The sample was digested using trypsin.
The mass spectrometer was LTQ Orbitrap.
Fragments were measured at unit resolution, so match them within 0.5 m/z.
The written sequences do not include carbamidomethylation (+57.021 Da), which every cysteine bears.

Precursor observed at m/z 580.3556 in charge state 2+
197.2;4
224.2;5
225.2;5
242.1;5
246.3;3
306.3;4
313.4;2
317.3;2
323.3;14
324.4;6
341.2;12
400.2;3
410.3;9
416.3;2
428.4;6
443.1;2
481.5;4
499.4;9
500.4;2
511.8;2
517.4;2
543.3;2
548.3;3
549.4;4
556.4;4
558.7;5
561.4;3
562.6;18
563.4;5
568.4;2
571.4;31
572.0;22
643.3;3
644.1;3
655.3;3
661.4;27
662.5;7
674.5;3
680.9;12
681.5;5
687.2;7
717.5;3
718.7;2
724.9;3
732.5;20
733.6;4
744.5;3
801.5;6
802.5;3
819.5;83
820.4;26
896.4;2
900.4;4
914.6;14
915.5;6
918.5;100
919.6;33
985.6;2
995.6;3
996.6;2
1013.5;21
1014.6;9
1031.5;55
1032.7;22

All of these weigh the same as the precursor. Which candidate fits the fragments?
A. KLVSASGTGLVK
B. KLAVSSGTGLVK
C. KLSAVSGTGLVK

Candidate A. The b and y ion matches total 18 for A, 14 for B and 14 for C.

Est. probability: 99%
Assignments: 246.3: y2 +VK; 416.3: y4 +GL; 517.4: y5 +T; 661.4: y7 +SG; 732.5: y8 +A; 819.5: y9 +S; 918.5: y10 +V; 1031.5: y11 +L; 242.1: b2 +KL; 341.2: b3 +V; 428.4: b4 +S; 499.4: b5 +A; 744.5: b8 +SGT; 914.6: b10 +GL; 1013.5: b11 +V; 556.4: y6-H2O; 224.2: b2-H2O; 323.3: b3-H2O; 410.3: b4-H2O; 896.4: b10-H2O; 995.6: b11-H2O; 985.6: a11; 571.4: parent-H2O²⁺; 662.5: y7 iso1; 733.6: y8 iso1; 820.4: y9 iso1; 915.5: b10 iso1; 919.6: y10 iso1; 1014.6: b11 iso1; 1032.7: y11 iso1